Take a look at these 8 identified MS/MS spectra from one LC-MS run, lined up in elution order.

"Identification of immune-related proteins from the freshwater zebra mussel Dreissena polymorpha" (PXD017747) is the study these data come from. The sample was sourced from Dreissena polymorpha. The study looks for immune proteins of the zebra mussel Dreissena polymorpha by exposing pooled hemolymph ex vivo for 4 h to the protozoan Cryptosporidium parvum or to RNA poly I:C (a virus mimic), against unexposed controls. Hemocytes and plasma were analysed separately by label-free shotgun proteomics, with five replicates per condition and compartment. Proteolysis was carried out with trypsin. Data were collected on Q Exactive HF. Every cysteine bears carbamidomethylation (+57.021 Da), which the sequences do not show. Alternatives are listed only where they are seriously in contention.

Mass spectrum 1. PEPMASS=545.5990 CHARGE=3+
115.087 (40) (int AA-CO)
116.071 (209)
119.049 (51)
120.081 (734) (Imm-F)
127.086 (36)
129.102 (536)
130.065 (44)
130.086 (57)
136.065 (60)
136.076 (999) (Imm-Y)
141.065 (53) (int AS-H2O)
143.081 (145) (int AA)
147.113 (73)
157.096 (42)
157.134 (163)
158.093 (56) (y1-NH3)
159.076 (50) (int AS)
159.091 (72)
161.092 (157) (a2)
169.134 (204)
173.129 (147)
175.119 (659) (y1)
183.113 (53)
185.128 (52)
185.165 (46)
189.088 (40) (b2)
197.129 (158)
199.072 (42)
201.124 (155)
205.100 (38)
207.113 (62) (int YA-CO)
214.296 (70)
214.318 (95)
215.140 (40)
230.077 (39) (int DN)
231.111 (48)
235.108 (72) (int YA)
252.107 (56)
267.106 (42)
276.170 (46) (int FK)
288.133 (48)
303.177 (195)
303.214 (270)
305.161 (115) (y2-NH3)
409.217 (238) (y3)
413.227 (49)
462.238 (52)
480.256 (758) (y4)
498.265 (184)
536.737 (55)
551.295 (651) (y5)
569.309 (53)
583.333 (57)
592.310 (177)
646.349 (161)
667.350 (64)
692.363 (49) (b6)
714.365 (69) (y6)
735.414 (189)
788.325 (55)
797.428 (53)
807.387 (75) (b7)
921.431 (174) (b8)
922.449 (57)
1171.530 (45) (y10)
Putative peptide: STFKDIDNYAASFR
Conf.: confident
Precursor error: +0.9 ppm
Explained intensity: 55%
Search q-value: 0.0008
Protein's organism: Dreissena polymorpha
Order not fixed by the main ion series: S1-T2, F3-K4, D5-I6, S12-F13

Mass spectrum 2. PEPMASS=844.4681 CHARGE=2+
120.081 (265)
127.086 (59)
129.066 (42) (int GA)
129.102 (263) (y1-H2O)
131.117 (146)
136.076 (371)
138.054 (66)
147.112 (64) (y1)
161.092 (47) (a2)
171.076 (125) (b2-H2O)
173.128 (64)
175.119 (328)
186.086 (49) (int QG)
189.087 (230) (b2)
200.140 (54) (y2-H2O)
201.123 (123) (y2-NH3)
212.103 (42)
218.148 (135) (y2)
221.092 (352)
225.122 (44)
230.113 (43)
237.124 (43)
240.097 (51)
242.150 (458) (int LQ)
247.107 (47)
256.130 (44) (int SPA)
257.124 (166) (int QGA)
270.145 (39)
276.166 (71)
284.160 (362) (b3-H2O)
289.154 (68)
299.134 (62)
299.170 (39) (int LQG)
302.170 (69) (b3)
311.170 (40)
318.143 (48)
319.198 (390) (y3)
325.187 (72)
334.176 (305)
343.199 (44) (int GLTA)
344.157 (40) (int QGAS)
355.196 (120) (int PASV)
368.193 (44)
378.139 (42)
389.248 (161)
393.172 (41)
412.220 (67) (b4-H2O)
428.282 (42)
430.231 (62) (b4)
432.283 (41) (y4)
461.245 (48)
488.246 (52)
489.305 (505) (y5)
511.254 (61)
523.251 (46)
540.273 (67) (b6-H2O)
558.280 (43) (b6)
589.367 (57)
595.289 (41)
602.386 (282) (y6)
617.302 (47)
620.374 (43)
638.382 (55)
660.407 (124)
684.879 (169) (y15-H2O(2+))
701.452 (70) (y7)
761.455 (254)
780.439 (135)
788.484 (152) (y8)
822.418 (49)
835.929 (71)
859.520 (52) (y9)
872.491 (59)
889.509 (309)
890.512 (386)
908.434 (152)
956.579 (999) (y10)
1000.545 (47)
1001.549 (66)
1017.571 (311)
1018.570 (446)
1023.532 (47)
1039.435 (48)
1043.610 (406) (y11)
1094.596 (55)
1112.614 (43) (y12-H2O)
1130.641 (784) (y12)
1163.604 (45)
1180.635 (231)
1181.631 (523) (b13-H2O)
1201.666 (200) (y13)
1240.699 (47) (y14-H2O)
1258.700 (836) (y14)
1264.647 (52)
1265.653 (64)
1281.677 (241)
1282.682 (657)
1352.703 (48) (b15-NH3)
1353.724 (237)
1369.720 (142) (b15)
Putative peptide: TSLQGASSPASVIGLTAK
Conf.: confident
Precursor error: +3.8 ppm
Explained intensity: 53%
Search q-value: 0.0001
Protein's organism: Dreissena polymorpha
Order not fixed by the main ion series: T1-S2
Probably mixed in: YGLATYQQTATVLTR (2+, m/z 843.45): y1 (175.119), b2 (221.092), y2 (276.166), b3 (334.176), y3 (389.248), y5 (589.367), y6 (660.407), y7 (761.455), y8 (889.509), y9 (1017.571), y10 (1180.635), y11 (1281.677)

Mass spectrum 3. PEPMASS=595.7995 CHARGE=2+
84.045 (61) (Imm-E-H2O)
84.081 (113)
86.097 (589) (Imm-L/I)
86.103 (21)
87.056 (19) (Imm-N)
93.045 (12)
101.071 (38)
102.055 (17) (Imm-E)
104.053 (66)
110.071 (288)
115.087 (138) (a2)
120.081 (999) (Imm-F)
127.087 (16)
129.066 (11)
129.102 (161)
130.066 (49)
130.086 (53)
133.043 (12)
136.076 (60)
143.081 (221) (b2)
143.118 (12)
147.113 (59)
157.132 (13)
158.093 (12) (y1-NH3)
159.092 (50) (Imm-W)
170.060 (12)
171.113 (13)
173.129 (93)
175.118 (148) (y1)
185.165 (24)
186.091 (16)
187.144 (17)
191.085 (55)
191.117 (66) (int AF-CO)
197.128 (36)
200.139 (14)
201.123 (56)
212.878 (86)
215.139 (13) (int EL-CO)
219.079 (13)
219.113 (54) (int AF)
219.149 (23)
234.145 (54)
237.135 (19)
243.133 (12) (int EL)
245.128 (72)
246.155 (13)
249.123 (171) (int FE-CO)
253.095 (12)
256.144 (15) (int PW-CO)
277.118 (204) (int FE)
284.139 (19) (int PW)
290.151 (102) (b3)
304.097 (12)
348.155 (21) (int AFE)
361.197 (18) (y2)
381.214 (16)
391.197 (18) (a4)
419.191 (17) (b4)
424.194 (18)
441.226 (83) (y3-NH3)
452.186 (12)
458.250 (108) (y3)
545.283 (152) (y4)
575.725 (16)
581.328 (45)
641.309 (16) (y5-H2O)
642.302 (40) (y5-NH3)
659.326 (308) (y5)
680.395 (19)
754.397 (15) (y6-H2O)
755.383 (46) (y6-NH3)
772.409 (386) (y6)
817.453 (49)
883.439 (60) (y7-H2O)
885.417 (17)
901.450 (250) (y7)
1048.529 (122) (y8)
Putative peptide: AAFELNSPWR
Conf.: confident
Precursor error: -3.0 ppm
Explained intensity: 72%
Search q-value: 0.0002
Protein's organism: Dreissena polymorpha
Order not fixed by the main ion series: none

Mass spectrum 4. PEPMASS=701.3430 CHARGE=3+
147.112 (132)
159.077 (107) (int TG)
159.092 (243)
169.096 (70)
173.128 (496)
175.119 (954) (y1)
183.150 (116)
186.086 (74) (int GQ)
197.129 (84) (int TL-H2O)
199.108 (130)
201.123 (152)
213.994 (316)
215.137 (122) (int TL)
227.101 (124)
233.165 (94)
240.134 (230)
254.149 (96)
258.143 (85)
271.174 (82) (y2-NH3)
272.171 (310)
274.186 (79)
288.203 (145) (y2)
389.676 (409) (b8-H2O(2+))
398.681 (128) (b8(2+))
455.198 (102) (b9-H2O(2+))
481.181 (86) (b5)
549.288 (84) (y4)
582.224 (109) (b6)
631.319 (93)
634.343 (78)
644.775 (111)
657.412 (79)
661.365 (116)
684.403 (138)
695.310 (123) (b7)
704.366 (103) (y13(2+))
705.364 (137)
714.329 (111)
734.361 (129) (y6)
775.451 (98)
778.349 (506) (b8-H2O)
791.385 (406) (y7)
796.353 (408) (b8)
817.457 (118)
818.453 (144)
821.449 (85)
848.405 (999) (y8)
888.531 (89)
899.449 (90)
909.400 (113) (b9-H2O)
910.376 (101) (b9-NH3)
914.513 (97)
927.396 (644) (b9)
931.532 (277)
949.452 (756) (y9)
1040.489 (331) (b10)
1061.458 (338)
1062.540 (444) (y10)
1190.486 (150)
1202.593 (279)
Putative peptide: HGDGNTLTMILTGGGQTCIR
Conf.: confident
Precursor error: +1.3 ppm
Explained intensity: 59%
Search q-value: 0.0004
Protein's organism: Dreissena polymorpha
Order not fixed by the main ion series: H1-N5, G15-Q16, T17-C18

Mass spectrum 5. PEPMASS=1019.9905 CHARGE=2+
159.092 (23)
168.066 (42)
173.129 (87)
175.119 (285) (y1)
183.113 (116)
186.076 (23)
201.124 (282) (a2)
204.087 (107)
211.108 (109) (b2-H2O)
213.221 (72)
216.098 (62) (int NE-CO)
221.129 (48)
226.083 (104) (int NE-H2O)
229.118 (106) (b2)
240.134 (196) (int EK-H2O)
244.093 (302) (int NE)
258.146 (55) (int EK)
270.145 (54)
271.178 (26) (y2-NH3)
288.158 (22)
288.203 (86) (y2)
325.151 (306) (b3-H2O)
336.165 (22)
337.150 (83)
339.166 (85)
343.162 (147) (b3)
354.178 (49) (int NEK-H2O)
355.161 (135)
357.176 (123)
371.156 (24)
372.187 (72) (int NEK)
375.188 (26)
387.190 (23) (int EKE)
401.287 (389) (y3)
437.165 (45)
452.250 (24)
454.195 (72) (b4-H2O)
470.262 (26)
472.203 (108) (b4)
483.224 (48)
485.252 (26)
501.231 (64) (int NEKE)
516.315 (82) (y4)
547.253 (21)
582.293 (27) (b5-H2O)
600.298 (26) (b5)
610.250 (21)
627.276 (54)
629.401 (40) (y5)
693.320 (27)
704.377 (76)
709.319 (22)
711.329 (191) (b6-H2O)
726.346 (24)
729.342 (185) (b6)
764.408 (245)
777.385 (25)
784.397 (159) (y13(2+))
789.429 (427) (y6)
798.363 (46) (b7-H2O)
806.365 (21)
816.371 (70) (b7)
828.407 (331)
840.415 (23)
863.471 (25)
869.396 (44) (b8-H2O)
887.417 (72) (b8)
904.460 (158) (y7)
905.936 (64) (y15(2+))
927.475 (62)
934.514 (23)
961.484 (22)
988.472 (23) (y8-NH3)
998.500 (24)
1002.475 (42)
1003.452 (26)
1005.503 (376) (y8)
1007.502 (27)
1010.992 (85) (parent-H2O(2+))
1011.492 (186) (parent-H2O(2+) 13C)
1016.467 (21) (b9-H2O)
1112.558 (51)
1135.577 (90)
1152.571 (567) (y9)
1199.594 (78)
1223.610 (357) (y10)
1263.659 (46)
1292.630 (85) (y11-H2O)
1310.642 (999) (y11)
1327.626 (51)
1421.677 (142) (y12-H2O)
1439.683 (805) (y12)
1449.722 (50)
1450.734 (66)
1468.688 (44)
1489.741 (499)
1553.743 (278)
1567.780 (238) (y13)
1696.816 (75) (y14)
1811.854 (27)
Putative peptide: EVNEKESAFTDCLDLLR
Conf.: confident
Precursor error: -0.6 ppm
Explained intensity: 69%
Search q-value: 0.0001
Protein's organism: Dreissena polymorpha
Order not fixed by the main ion series: E1-V2

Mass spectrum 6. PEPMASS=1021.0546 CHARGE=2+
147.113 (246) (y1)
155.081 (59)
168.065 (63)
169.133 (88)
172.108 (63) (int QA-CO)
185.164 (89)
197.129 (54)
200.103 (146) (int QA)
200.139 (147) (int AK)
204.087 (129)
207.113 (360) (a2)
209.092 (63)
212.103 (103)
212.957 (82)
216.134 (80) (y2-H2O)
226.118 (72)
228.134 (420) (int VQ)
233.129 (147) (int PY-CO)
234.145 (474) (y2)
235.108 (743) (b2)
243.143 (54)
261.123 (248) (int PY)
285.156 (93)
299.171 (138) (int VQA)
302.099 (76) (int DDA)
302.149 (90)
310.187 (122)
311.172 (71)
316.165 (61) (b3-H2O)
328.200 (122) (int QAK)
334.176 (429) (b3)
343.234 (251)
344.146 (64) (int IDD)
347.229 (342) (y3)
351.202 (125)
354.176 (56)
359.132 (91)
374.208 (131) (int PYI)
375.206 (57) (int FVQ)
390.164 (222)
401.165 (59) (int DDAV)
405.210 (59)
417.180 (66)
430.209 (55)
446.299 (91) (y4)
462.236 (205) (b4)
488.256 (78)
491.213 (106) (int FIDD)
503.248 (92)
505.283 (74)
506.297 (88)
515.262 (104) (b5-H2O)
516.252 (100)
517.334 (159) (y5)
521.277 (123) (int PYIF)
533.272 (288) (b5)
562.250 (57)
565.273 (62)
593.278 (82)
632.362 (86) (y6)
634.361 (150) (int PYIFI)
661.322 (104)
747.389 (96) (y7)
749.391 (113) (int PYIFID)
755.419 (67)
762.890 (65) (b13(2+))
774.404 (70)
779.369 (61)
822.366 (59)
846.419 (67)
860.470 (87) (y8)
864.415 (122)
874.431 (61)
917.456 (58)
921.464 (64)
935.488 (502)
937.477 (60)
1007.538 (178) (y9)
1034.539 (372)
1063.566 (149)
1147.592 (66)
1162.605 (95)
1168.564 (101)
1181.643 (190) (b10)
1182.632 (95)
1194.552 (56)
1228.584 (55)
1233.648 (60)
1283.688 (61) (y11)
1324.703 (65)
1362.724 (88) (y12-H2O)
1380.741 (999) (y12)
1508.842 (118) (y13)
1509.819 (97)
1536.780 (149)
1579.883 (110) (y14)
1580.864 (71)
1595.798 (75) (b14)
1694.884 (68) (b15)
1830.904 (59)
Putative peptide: SFVQAKPYIFIDDAVISK
Conf.: confident
Precursor error: +0.7 ppm
Explained intensity: 59%
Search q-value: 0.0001
Order not fixed by the main ion series: S1-F2, Y8-I9
Probably mixed in: KNPYEIEFFPNM(ox)PDNFKPGFGAYPVK (3+, m/z 1021.50): b2 (243.143), y3 (343.234), y4 (506.297), b7 (874.431), b9 (1168.564), y12 (1324.703), y14 (1536.780)

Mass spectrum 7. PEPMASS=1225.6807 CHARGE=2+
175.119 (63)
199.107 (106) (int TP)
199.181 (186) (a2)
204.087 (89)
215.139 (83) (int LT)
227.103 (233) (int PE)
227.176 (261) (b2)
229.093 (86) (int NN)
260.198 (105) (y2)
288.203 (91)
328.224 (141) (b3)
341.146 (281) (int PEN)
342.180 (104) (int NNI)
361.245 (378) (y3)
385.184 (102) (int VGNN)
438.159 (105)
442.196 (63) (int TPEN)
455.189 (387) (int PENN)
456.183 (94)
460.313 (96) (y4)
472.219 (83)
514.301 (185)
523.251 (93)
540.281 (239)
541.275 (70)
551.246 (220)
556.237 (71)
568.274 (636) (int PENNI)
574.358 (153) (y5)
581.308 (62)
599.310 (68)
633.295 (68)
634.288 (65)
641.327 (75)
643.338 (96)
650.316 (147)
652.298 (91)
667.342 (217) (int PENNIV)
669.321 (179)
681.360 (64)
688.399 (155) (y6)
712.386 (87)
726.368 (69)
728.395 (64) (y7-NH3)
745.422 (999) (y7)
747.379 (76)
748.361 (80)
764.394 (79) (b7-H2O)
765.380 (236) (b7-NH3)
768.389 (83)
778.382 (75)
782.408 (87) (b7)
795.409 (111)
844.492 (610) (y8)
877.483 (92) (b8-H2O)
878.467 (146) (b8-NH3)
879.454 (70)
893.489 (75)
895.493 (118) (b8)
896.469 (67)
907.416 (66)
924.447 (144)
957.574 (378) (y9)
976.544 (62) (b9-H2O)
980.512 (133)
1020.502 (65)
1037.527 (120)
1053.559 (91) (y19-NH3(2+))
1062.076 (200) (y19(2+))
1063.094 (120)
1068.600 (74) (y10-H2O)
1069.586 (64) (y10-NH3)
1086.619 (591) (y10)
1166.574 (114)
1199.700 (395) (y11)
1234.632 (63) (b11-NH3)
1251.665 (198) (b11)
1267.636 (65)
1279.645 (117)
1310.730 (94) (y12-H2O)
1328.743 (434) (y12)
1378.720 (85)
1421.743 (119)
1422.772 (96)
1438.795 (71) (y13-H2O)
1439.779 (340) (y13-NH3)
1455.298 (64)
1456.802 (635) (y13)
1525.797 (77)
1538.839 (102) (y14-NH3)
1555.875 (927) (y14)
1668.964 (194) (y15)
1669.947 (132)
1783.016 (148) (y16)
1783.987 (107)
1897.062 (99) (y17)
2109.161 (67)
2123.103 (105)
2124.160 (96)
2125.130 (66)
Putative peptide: LLTPENNIVQEIEIVGNNVTLK
Conf.: confident
Precursor error: +1.6 ppm
Explained intensity: 69%
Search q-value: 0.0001
Protein's organism: Dreissena polymorpha
Order not fixed by the main ion series: P4-E5, L21-K22

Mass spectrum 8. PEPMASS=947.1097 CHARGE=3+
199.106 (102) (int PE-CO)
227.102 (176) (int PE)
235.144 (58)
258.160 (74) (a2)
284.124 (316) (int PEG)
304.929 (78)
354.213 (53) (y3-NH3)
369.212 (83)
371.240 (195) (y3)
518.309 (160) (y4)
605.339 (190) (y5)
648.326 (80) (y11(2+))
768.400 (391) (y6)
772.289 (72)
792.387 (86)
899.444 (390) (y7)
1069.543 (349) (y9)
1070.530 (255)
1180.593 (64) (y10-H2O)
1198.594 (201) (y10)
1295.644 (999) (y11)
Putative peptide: WVSMAVFSDGSYDVPEGLMYSFPVR
Conf.: probable
Precursor error: +1.4 ppm
Explained intensity: 86%
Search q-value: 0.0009
Order not fixed by the main ion series: W1-V14, G17-L18, P23-R25